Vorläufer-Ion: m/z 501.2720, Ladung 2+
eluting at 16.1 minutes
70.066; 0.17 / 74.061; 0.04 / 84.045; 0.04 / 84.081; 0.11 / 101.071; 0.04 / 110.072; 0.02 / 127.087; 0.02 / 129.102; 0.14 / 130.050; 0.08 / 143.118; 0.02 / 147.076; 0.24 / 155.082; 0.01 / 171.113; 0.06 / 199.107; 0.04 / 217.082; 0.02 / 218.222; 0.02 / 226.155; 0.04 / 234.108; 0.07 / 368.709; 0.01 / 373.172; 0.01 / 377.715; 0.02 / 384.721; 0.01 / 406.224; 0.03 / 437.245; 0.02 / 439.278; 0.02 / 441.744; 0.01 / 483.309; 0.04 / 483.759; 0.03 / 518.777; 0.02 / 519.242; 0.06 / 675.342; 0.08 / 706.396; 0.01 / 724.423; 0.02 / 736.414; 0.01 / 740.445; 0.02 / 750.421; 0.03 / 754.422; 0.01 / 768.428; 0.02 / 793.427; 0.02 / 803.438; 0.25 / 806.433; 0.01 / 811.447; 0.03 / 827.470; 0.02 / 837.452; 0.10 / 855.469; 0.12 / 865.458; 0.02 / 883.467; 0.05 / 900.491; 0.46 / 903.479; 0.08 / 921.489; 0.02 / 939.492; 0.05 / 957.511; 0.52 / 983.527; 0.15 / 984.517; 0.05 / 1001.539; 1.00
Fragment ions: 70.066 = immonium P, 74.061 = a1, 84.045 = immonium Q-NH3, 84.081 = immonium K-NH3, 101.071 = immonium Q, 130.050 = y1-NH3, 147.076 = y1, 171.113 = a2, 199.107 = b2, 217.082 = y2-NH3, 226.155 = int. PK, 234.108 = y2, 373.172 = int. PSTS, 384.721 = b7^2, 441.744 = y8-H2O^2, 483.309 = b4, 519.242 = y5, 675.342 = y6, 750.421 = b7-H2O, 803.438 = y7, 827.470 = a8, 837.452 = b8-H2O, 855.469 = b8, 883.467 = y8-NH3, 900.491 = y8, 1001.539 = parent
What it could be:
1. TPKRPSTSQ, 99%
Mods: none
Mass error: -0.7 ppm
Backbone bonds with an ion: 6 of 8
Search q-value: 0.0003
Protein: Nucleoprotein TPR (TPR, P12270)
Residues: 641-649
Precursor neutral mass: 1000.529 Da

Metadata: Organism of origin: Homo sapiens. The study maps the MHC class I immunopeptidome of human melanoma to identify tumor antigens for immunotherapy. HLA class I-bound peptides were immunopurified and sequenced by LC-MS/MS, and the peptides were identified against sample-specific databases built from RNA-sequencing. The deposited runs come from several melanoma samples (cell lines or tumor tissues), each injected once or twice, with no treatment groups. The experiment did not involve protease digestion of the sample. Instrument: orbitrap.